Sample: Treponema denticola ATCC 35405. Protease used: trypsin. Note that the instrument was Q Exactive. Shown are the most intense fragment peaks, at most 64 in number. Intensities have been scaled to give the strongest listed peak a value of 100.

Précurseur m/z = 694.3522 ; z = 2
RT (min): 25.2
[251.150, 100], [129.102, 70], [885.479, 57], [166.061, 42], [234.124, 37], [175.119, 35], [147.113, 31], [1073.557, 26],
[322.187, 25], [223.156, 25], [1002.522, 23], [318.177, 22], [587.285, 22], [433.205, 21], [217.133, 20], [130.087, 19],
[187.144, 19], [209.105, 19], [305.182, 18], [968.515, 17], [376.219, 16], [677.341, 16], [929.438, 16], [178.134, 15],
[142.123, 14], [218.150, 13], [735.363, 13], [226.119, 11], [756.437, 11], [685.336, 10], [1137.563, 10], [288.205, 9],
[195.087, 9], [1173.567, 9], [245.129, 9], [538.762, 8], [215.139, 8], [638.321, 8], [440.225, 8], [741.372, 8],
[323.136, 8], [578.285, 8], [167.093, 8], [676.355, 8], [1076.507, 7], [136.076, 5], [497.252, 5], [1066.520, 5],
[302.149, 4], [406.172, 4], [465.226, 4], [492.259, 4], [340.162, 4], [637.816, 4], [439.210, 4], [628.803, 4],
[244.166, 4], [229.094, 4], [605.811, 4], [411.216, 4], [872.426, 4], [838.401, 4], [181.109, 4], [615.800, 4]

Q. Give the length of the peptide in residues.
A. Residue count: 13.

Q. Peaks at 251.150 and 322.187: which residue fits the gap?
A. The gap is 71.037, which matches alanine (A), residue mass 71.037.

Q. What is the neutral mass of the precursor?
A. Multiplying (m/z − 1.00728) by 2 gives a neutral mass of 1386.690 Da.

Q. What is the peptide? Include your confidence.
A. LHASTQM[+15.9949]NIASAK
P(correct): 98%

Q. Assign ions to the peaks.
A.
129.102	y1-18
130.087	y1-17
147.113	y1
218.150	y2
223.156	a2
251.150	b2
305.182	y3
322.187	b3
376.219	y4
492.259	b5-18
605.811	y12-64^2+
628.803	y12-18^2+
637.816	y12^2+
638.321	b6
1002.522	y10-64
1066.520	y10
1073.557	y11-64
1137.563	y11
Apparently also in the isolation window: ITPFGHSSKDGNK (2+, m/z 694.35): b2 215.139, y3 318.177, y4 433.205, y7 735.363, y8 872.426, y9 929.438, y10 1076.507, y11 1173.567